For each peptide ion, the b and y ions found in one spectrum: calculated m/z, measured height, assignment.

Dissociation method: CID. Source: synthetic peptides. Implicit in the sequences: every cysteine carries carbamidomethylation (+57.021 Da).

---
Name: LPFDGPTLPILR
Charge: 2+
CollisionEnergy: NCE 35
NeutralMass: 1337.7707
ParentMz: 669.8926
mz_array: [211.144, 288.203, 358.213, 401.287, 405.266, 433.777, 473.239, 498.340, 530.261, 564.824, 611.424, 613.351, 627.314, 712.472, 728.361, 809.524, 841.445, 866.546, 938.498, 981.573, 1051.582, 1128.641, 1164.666, 1225.694]
intensity_array: [3, 2, 4, 2, 1, 3, 22, 50, 10, 4, 6, 100, 1, 2, 3, 39, 7, 56, 1, 36, 3, 20, 3, 1]
assignment: ["b2", "y2", "b3", "y3", "y7(2+)", "y8(2+)", "b4", "y4", "b5", "y10(2+)", "y5", "y11(2+)", "b6", "y6", "b7", "y7", "b8", "y8", "b9", "y9", "b10", "y10", "b11", "y11"]

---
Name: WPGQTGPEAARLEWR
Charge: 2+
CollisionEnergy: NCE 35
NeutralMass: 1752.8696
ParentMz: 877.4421
mz_array: [284.139, 341.161, 361.198, 451.254, 469.219, 490.241, 564.301, 570.267, 576.283, 592.812, 603.325, 627.289, 643.336, 697.347, 707.365, 724.341, 735.876, 759.426, 784.402, 790.386, 830.463, 853.384, 901.500, 924.421, 995.458, 1030.543, 1127.596, 1151.559, 1184.617, 1264.643, 1285.665, 1393.686, 1413.723, 1470.745, 1579.765]
intensity_array: [4, 4, 79, 2, 3, 5, 2, 5, 3, 6, 13, 4, 5, 6, 16, 1, 100, 5, 23, 6, 5, 16, 28, 3, 2, 1, 4, 5, 6, 6, 3, 90, 2, 2, 10]
assignment: ["b2", "b3", "y2", "y7(2+)", "b4", "y3", "y9(2+)", "b5", "b11(2+)", "y10(2+)", "y4", "b6", "y11(2+)", "b13(2+)", "y12(2+)", "b7", "y13(2+)", "y5", "y14(2+)", "b14(2+)", "y6", "b8", "y7", "b9", "b10", "y8", "y9", "b11", "y10", "b12", "y11", "b13", "y12", "y13", "b14"]

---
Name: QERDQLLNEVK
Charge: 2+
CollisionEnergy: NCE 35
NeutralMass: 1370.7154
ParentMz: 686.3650
mz_array: [246.181, 258.108, 329.151, 358.221, 375.224, 414.210, 422.250, 442.235, 479.764, 489.267, 499.257, 529.237, 557.814, 563.778, 602.351, 613.312, 622.336, 657.295, 715.435, 770.379, 843.493, 883.463, 958.520, 997.506, 1114.621, 1126.549, 1225.617, 1243.664]
intensity_array: [40, 4, 5, 4, 9, 7, 2, 4, 1, 34, 12, 44, 49, 70, 17, 27, 14, 24, 8, 41, 37, 67, 14, 20, 4, 100, 54, 5]
assignment: ["y2", "b2", "b5(2+)", "y6(2+)", "y3", "b3", "y7(2+)", "b7(2+)", "y8(2+)", "y4", "b8(2+)", "b4", "y9(2+)", "b9(2+)", "y5", "b10(2+)", "y10(2+)", "b5", "y6", "b6", "y7", "b7", "y8", "b8", "y9", "b9", "b10", "y10"]

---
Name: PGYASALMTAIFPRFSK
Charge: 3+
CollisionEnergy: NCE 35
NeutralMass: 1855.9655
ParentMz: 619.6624
mz_array: [191.110, 234.145, 269.161, 317.687, 318.145, 381.213, 389.182, 391.221, 447.763, 476.214, 483.282, 533.806, 537.314, 547.251, 599.326, 634.367, 655.868, 660.335, 691.387, 734.903, 738.887, 770.421, 781.436, 791.376, 812.421, 851.953, 855.937, 880.464, 892.423, 894.520, 963.460, 965.557, 1066.604, 1076.544, 1197.645, 1223.613, 1310.729, 1320.666, 1381.766, 1468.798, 1539.835]
intensity_array: [1, 1, 1, 3, 15, 2, 12, 6, 7, 6, 10, 16, 5, 9, 19, 47, 19, 18, 20, 74, 2, 35, 49, 12, 3, 44, 6, 100, 4, 30, 12, 13, 9, 7, 3, 1, 1, 1, 1, 1, 1]
assignment: ["y3(2+)", "y2", "y4(2+)", "y5(2+)", "b3", "y3", "b4", "y6(2+)", "y7(2+)", "b5", "y8(2+)", "y9(2+)", "y4", "b6", "y10(2+)", "y5", "y11(2+)", "b7", "y12(2+)", "y13(2+)", "b14(2+)", "y14(2+)", "y6", "b8", "b15(2+)", "y15(2+)", "b16(2+)", "y16(2+)", "b9", "y7", "b10", "y8", "y9", "b11", "y10", "b12", "y11", "b13", "y12", "y13", "y14"]